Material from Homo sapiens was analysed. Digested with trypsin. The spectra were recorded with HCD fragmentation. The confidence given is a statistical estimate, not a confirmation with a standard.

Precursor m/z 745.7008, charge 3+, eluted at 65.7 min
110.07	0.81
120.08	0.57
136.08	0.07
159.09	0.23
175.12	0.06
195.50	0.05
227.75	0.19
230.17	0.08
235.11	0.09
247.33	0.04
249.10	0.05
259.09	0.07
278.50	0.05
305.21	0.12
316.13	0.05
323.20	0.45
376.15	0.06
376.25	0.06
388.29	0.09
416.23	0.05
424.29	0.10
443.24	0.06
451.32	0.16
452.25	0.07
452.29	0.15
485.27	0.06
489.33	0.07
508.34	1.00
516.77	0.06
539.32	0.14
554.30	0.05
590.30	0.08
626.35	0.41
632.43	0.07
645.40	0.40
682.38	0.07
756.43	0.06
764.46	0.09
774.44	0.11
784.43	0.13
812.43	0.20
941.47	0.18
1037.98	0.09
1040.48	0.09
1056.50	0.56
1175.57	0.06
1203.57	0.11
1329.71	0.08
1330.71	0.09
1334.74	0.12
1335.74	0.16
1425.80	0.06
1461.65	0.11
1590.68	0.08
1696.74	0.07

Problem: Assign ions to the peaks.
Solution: 110.07: imm. H | 120.08: imm. F | 159.09: imm. W | 259.09: internal EE | 305.21: whole tag | 316.13: internal WE | 323.20: y3(2+) | 424.29: a1 | 443.24: y5-H2O(2+) | 451.32: y1 | 452.25: y5(2+) | 452.29: b1 | 508.34: y2 | 516.77: y6(2+) | 539.32: b2 | 590.30: y7(2+) | 626.35: b3 | 645.40: y3 | 756.43: y4-H2O | 774.44: y4 | 784.43: a4 | 812.43: b4 | 941.47: b5 | 1056.50: b6 | 1175.57: a7 | 1203.57: b7 | 1461.65: b9 | 1590.68: b10

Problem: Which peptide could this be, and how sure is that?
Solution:
1. [+304.2071]-FSSWEDFEEEHGK[+304.2071] (99%)

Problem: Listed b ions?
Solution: b1, b2, b3, b4, b5, b6, b7, b9 and b10.